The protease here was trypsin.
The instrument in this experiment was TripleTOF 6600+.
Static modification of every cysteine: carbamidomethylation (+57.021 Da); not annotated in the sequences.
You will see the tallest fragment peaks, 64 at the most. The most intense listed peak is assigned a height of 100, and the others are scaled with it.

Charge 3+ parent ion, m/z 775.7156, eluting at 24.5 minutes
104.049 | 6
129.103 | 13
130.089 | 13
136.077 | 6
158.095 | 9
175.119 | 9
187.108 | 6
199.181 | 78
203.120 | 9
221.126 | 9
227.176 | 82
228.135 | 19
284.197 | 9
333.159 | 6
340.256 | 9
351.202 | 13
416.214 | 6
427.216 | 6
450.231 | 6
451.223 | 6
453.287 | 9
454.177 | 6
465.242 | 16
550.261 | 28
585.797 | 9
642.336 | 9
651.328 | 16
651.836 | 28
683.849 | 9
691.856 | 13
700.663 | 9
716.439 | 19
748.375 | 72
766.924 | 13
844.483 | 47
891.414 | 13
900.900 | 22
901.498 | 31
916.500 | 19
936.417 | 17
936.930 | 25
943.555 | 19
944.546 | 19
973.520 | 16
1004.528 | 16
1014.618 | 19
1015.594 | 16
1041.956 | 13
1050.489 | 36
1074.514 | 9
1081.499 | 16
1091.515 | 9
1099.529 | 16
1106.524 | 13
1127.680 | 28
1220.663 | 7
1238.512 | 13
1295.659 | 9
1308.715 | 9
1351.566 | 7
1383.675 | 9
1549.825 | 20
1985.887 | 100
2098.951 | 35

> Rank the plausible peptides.
- LLINAEDTCYQKQPWNGFK [99%]

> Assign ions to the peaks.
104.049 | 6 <none>
129.103 | 13 <y1-H2O>
130.089 | 13 <y1-NH3>
136.077 | 6 <immonium Y>
158.095 | 9 <none>
175.119 | 9 <none>
187.108 | 6 <none>
199.181 | 78 <a2>
203.120 | 9 <none>
221.126 | 9 <none>
227.176 | 82 <b2>
228.135 | 19 <internal IN>
284.197 | 9 <none>
333.159 | 6 <none>
340.256 | 9 <b3>
351.202 | 13 <y3>
416.214 | 6 <none>
427.216 | 6 <none>
450.231 | 6 <none>
451.223 | 6 <none>
453.287 | 9 <none>
454.177 | 6 <none>
465.242 | 16 <y4>
550.261 | 28 <none>
585.797 | 9 <none>
642.336 | 9 <none>
651.328 | 16 <y5>
651.836 | 28 <none>
683.849 | 9 <none>
691.856 | 13 <none>
700.663 | 9 <none>
716.439 | 19 <none>
748.375 | 72 <y6>
766.924 | 13 <none>
844.483 | 47 <none>
891.414 | 13 <none>
900.900 | 22 <y14++>
901.498 | 31 <none>
916.500 | 19 <none>
936.417 | 17 <y15++>
936.930 | 25 <none>
943.555 | 19 <none>
944.546 | 19 <none>
973.520 | 16 <none>
1004.528 | 16 <y8>
1014.618 | 19 <none>
1015.594 | 16 <none>
1041.956 | 13 <none>
1050.489 | 36 <none>
1074.514 | 9 <none>
1081.499 | 16 <b18-NH3++>
1091.515 | 9 <none>
1099.529 | 16 <none>
1106.524 | 13 <y18++>
1127.680 | 28 <none>
1220.663 | 7 <none>
1238.512 | 13 <none>
1295.659 | 9 <y10>
1308.715 | 9 <none>
1351.566 | 7 <none>
1383.675 | 9 <none>
1549.825 | 20 <none>
1985.887 | 100 <y16>
2098.951 | 35 <y17>